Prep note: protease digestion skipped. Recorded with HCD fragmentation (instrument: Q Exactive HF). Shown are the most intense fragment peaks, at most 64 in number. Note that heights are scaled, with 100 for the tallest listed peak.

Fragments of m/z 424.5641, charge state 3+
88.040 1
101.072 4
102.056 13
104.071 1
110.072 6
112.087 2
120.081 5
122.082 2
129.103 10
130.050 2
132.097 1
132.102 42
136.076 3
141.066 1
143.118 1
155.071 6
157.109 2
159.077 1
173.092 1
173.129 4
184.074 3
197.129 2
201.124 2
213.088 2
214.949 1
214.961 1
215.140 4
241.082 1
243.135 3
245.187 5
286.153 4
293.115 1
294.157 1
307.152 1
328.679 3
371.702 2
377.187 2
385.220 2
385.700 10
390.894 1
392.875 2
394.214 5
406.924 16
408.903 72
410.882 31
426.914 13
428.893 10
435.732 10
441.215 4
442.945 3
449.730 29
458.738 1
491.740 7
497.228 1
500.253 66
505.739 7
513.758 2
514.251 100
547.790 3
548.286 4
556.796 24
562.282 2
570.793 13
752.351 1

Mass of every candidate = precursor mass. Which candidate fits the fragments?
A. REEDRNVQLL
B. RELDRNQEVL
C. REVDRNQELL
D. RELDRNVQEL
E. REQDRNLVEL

It's C: REVDRNQELL. b and y ions matched in the spectrum: 5 for A, 3 for B, 10 for C, 3 for D and 3 for E.

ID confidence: 99%
Matched peaks: 88.040 is imm(D); 101.072 is imm(Q); 102.056 is imm(E); 112.087 is imm(R-NH3); 132.102 is y1; 215.140 is internal-EL-CO; 243.135 is internal-EL; 245.187 is y2; 286.153 is b2; 328.679 is b5²⁺; 377.187 is b6-NH3²⁺; 385.220 is b3; 385.700 is b6²⁺; 441.215 is b7-NH3²⁺; 449.730 is b7²⁺; 500.253 is b4; 505.739 is b8-NH3²⁺; 514.251 is b8²⁺; 562.282 is b9-NH3²⁺; 570.793 is b9²⁺